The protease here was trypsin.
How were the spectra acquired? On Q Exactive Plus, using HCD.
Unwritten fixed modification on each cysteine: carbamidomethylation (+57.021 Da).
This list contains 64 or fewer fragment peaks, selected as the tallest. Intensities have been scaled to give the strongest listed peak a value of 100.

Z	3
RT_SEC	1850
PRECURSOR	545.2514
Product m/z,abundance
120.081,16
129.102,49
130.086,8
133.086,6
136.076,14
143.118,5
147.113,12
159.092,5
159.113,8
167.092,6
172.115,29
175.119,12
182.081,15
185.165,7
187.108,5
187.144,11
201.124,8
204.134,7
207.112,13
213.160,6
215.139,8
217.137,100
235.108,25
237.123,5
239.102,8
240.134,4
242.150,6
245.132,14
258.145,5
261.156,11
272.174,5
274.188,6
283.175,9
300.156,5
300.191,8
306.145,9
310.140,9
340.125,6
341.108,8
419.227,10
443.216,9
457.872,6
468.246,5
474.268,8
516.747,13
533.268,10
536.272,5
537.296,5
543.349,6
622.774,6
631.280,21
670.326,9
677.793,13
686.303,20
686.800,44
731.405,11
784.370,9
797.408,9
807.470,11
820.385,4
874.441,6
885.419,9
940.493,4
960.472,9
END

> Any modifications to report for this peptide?
No.

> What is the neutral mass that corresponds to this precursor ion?
The value is 1632.732 Da, the product of (m/z − 1.00728) and 3.

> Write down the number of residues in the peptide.
The peptide has 16 residues.

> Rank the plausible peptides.
MIQGGDFTNHNGTGGK (99%)

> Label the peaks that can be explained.
120.081 -> Imm-F, 129.102 -> y1-H2O, 130.086 -> y1-NH3, 147.113 -> y1, 187.108 -> y2-NH3, 204.134 -> y2, 217.137 -> a2, 242.150 -> internal-IQ, 245.132 -> b2, 261.156 -> y3, 419.227 -> y5, 443.216 -> y9(2+), 516.747 -> y10(2+), 533.268 -> y6, 622.774 -> y13-NH3(2+), 631.280 -> y13(2+), 670.326 -> y7, 686.303 -> y14-H2O(2+), 686.800 -> y14-NH3(2+), 784.370 -> y8, 885.419 -> y9

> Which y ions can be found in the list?
y1, y2, y3, y5, y6, y7, y8, y9, y10 and y13.

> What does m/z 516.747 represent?
The annotation at m/z 516.747 is y10(2+), which stands for the last 10 residues (FTNHNGTGGK), charge 2+.